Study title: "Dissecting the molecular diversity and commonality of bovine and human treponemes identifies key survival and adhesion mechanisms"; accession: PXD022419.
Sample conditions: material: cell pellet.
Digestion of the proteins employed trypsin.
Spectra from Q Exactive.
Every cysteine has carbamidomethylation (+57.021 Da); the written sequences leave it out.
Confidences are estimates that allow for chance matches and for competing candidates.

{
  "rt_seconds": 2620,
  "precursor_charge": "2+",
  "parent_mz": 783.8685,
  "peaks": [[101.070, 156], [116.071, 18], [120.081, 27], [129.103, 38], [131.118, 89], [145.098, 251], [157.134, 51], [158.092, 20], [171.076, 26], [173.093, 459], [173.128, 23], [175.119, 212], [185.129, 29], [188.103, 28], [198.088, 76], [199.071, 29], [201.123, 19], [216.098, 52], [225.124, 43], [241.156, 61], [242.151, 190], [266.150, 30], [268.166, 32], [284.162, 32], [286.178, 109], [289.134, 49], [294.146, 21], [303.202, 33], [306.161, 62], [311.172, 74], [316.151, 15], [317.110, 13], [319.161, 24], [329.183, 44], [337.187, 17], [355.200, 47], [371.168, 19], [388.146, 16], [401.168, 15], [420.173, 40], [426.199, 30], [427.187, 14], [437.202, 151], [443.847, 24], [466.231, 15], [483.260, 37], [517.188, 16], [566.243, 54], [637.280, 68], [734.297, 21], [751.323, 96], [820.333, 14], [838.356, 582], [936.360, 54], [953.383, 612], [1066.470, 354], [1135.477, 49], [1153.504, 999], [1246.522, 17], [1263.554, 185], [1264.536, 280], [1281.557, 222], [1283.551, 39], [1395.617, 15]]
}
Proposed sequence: TAIQSIDSNAEMMR [very strong, 99%]
Elemental formula: C62H107N19O24S2; Theoretical neutral mass: 1565.7178 Da; Matched intensity: 88%; Cleavages seen: 12 of 13; Protein: Methyl-accepting chemotaxis protein (HMPREF9195_00082, A0AA87NUZ2); Residues: 363-376; Measured neutral mass: 1565.722 Da
Assigned peaks: [(101.07, "imm(Q)"), (145.10, "a(2)"), (157.13, "int(AI-28)"), (158.09, "y(1)-17"), (173.09, "b(2)"), (173.13, "int(SI-28)"), (175.12, "y(1)"), (185.13, "int(AI)"), (188.10, "int(QS-28)"), (198.09, "int(QS-18)"), (201.12, "int(SI)"), (216.10, "int(QS)"), (242.15, "int(IQ)"), (268.17, "b(3)-18"), (286.18, "b(3)"), (289.13, "y(2)-17"), (306.16, "y(2)"), (311.17, "int(IQS-18)"), (316.15, "int(SID)"), (317.11, "int(DSN)"), (329.18, "int(IQS)"), (388.15, "int(DSNA)"), (420.17, "y(3)-17"), (437.20, "y(3)"), (483.26, "b(5)-18"), (566.24, "y(4)"), (637.28, "y(5)"), (734.30, "y(6)-17"), (751.32, "y(6)"), (838.36, "y(7)"), (936.36, "y(8)-17"), (953.38, "y(8)"), (1066.47, "y(9)"), (1153.50, "y(10)"), (1263.55, "y(11)-18"), (1264.54, "y(11)-17"), (1281.56, "y(11)")]